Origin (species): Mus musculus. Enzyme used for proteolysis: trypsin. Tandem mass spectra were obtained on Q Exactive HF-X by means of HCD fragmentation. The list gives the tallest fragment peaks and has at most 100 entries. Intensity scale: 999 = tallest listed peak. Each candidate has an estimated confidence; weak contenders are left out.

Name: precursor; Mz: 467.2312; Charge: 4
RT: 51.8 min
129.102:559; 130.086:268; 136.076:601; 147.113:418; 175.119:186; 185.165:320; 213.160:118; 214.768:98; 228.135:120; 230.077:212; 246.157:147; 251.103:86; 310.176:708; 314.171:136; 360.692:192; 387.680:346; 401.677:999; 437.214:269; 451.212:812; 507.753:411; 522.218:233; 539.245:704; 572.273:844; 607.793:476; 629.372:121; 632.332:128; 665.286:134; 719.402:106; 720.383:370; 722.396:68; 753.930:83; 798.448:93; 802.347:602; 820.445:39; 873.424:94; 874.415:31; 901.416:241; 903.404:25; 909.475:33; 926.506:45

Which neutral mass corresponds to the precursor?
The neutral mass is 1864.896 Da, from (m/z − 1.00728) × 4.

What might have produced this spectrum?
SERYEHVLEALNDYK
How sure: 0.99

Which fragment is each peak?
y1-H2O = 129.102, y1-NH3 = 130.086, imm. Y = 136.076, y1 = 147.113, int. VL-CO = 185.165, int. VL = 213.160, int. LN = 228.135, int. ND = 230.077, y2 = 310.176, int. LEA = 314.171, b6++ = 401.677, b7++ = 451.212, b8++ = 507.753, y4-NH3 = 522.218, y4 = 539.245, b9++ = 572.273, b10++ = 607.793, b5 = 665.286, b6 = 802.347, a7 = 873.424, b7 = 901.416

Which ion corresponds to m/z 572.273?
m/z 572.273 is assigned as b9++, that is, the first 9 residues (SERYEHVLE), charge 2+.

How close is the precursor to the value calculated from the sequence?
That is an error of +0.1 ppm, since the calculated m/z is 467.2312.

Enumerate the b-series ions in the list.
b5, b6, b7, b8, b9 and b10.